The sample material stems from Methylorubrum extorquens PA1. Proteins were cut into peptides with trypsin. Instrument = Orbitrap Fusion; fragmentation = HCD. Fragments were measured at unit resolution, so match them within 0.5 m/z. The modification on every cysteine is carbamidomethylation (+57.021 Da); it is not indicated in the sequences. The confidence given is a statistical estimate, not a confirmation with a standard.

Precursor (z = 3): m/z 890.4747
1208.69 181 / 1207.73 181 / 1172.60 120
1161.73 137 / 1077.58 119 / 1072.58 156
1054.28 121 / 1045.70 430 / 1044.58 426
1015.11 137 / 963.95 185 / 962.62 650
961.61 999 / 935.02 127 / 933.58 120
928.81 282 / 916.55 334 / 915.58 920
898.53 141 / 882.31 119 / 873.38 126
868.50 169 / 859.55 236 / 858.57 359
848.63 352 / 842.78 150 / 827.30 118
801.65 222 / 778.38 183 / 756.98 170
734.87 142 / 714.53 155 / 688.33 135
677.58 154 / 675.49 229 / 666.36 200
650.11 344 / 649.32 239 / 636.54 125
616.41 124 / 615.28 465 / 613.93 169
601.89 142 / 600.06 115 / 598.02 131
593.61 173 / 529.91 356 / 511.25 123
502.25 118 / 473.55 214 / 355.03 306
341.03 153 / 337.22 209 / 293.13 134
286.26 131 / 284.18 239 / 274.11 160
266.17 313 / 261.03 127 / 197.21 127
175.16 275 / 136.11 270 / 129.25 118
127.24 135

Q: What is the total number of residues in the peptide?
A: 26 residues in total.

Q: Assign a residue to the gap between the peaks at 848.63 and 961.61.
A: It works out to 112.98, which fits leucine or isoleucine (L/I) (residue mass 113.08).

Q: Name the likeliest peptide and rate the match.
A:
- IVAEHGVAAIPVSAFYEGGSVNNLVR (0.99)

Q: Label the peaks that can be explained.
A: 175.16 = y1; 274.11 = y2; 615.28 = y5; 714.53 = y6; 801.65 = y7; 858.57 = y8; 915.58 = y9; 1044.58 = y10; 1207.73 = y11; 756.98 = y14(2+); 284.18 = b3; 848.63 = b9; 961.61 = b10; 529.91 = b11(2+); 935.02 = b19(2+); 898.53 = y9-NH3; 266.17 = b3-H2O; 613.93 = b13-H2O(2+); 933.58 = a10; 136.11 = imm(Y); 616.41 = y5 13C; 859.55 = y8 13C; 916.55 = y9 13C; 962.62 = b10 13C

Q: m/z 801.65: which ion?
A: The signal at m/z 801.65 is annotated y7: the last 7 residues (SVNNLVR), charge 1+.

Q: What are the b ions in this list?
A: b3, b9, b10, b11 and b19.

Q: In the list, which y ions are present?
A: y1, y2, y5, y6, y7, y8, y9, y10, y11 and y14.

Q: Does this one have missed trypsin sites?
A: Missed sites: 0.